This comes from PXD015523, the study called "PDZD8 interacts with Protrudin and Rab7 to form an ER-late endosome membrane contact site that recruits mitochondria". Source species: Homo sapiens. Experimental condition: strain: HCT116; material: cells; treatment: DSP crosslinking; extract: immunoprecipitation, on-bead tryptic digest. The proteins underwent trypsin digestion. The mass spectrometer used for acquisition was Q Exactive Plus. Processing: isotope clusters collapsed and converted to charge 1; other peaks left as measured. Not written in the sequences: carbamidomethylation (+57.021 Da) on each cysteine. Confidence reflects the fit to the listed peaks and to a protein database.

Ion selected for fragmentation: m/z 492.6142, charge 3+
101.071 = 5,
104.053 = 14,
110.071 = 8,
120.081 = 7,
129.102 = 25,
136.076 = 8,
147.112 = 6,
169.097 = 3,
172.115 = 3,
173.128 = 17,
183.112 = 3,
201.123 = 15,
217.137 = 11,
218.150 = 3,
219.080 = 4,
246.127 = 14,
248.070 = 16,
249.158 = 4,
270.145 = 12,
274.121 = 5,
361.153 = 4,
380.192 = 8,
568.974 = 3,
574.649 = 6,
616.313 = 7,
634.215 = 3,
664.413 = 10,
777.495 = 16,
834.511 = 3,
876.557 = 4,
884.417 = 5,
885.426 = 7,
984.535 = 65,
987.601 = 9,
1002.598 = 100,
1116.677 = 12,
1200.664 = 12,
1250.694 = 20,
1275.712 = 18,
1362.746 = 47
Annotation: 147.11 is y1, 218.15 is y2, 834.51 is y7, 1002.60 is y9, 1275.71 is y11, 1362.75 is y12, 201.12 is b2, 361.15 is b3, 129.10 is y1-H2O, 183.11 is b2-H2O, 173.13 is a2, 169.10 is PA internal, 246.13 is CL-CO internal, 248.07 is SC internal, 274.12 is CL internal, 120.08 is immonium F
What it could be:
1. LSCLPAFKDLIAK, 0.99
Mods: only the fixed ones; Formula: C68H114N16O18S; Precursor error: -0.7 ppm; Matched intensity: 53%; Bonds covered: 7 of 12; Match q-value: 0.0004; Observed mass: 1474.821 Da; Order not fixed by the main ion series: P5-A6, F7-I11